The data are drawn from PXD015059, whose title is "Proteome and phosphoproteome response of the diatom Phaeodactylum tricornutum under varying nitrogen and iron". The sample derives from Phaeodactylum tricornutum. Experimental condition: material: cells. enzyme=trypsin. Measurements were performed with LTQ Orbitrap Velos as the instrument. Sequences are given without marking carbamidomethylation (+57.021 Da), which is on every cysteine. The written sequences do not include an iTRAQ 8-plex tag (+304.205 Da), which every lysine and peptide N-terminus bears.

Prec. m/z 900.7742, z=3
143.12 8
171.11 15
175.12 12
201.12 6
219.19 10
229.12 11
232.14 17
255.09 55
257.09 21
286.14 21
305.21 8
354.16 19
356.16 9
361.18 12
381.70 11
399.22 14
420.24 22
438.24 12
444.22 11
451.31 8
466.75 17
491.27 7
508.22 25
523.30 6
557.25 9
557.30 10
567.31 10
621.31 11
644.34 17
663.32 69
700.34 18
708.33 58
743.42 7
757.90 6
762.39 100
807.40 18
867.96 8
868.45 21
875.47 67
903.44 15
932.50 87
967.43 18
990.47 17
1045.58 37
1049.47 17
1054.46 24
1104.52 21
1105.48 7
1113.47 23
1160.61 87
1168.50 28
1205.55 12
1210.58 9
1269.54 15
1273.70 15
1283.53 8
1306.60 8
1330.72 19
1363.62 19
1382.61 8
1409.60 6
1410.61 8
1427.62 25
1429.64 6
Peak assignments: y1 175.12, y2 232.14, y3 361.18, y4 508.22, y5 621.31, y6 708.33, y7 807.40, y8 967.43, y9 1054.46, y10 1168.50, y11 1269.54, y13 1427.62, b1 420.24, b2 491.27, b4 663.32, b5 762.39, b6 875.47, b7 932.50, b8 1045.58, b9 1160.61, b10 1273.70, b11 1330.72, y4-CH4SO 444.22, y6-CH4SO 644.34, y8-CH4SO 903.44, y9-CH4SO 990.47, y11-CH4SO 1205.55, y12-CH4SO 1306.60, y13-CH4SO 1363.62, y13-H2O 1409.60, y13-NH3 1410.61, IG-CO internal 143.12, IG internal 171.11, SI internal 201.12, ID internal 229.12, GID internal 286.14, IGID internal 399.22, whole tag 305.21
First choice: DAGDVIGIDLGTTNSCVSIM[+15.9949]EGR
P(correct): 99%
Calculated monoisotopic mass: 2699.3049 Da
Intensity explained: 73%
Cleavages seen: 21 of 22
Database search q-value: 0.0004
Source protein: Heat shock protein 70 (Hsp70_1, B7FPY8)
Location: 37-59
Protein's organism: Phaeodactylum tricornutum
Measured neutral mass: 2699.301 Da